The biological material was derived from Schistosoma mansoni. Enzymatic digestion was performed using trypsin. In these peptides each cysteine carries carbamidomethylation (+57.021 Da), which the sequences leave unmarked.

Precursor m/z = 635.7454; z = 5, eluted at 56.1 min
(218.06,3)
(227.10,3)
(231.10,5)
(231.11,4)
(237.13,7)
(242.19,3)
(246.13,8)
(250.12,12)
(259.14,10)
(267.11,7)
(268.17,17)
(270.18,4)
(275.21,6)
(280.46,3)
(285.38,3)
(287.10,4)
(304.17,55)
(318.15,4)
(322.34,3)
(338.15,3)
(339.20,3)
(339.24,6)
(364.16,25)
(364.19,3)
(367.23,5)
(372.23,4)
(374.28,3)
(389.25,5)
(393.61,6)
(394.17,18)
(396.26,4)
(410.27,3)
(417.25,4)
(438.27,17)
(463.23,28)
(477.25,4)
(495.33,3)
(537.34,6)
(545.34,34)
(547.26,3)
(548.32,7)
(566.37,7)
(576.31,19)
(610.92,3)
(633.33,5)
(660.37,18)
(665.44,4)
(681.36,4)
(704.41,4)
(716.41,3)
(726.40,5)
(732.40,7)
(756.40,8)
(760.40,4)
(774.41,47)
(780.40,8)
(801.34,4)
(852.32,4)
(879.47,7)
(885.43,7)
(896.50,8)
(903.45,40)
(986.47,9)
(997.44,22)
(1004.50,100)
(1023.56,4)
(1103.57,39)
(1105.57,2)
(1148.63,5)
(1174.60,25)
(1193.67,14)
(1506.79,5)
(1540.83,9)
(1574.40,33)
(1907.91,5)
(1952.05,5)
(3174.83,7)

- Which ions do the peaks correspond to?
  275.21  y2
374.28  y3
545.34  y5
660.37  y6
774.41  y7
903.45  y8
1004.50  y9
1103.57  y10
1174.60  y11
1540.83  y15
304.17  b3
417.25  b4
780.40  b7
879.47  b8
756.40  y7-18
389.25  a4
218.06  GC internal
227.10  PE internal
231.10  TE internal
237.13  HV internal
242.19  LK internal
267.11  EH internal
268.17  PGI internal
270.18  GVL internal
287.10  NDG internal
339.24  LKP internal
364.16  PEH internal
367.23  GVLP internal
396.26  LKPG internal
438.27  PGIVA internal
463.23  PEHV internal
477.25  LPEH internal
537.34  PGIVAV internal

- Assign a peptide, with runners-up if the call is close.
  FGVLPEHVPTVGCLKPGIVAVTENDGNVKK
Match confidence: 0.99

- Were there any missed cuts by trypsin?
  1 left uncut: after K29.

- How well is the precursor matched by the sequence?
  The deviation from the calculated m/z of 635.7454 is 0.0 ppm.

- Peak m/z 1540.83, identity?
  At m/z 1540.83: y15, corresponding to the last 15 residues (PGIVAVTENDGNVKK), charge 1+.